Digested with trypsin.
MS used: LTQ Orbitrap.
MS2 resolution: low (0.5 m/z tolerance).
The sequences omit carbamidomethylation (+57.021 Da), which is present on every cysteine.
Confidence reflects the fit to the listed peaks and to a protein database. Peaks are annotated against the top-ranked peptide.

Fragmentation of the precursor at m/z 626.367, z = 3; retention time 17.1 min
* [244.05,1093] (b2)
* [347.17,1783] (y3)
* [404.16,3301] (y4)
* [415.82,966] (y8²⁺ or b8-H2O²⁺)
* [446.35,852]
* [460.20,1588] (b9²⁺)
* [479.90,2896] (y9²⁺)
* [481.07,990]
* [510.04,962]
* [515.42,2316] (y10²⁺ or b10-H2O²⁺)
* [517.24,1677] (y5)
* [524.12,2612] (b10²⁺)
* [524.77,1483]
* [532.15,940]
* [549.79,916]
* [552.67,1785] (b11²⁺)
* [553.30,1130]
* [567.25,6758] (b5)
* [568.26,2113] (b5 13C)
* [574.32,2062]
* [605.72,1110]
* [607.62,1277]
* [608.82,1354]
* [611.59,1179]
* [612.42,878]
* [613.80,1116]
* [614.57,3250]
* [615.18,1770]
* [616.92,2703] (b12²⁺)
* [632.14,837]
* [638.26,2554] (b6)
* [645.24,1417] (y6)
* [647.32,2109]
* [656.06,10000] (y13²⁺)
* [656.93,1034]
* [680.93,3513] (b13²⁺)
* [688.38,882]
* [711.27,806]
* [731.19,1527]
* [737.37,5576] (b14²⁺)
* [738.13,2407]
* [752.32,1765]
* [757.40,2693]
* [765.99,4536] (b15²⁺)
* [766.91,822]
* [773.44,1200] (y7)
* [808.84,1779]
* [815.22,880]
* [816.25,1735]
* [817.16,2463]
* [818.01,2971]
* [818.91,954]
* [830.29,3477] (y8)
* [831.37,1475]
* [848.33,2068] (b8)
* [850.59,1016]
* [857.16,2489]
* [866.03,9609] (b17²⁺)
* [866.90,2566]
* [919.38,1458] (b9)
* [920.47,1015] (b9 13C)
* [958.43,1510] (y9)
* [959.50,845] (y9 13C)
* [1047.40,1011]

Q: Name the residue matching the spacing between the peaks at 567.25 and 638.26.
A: Spacing 71.01 -> alanine (A), residue mass 71.04.

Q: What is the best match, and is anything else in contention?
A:
1. KDPLIAPIAQGQQLGTVK - 0.99

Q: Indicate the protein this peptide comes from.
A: serine-type D-Ala-D-Ala carboxypeptidase (DEE74_19885, A0A9Q2CEM8, Ralstonia pickettii), residues 344 to 361 (other genes whose proteins hold it: 3).

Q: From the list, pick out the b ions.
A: b2, b5, b6, b8, b9, b10, b11, b12, b13, b14, b15 and b17.

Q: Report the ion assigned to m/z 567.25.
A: That peak, m/z 567.25, is b5: the first 5 residues (KDPLI), charge 1+.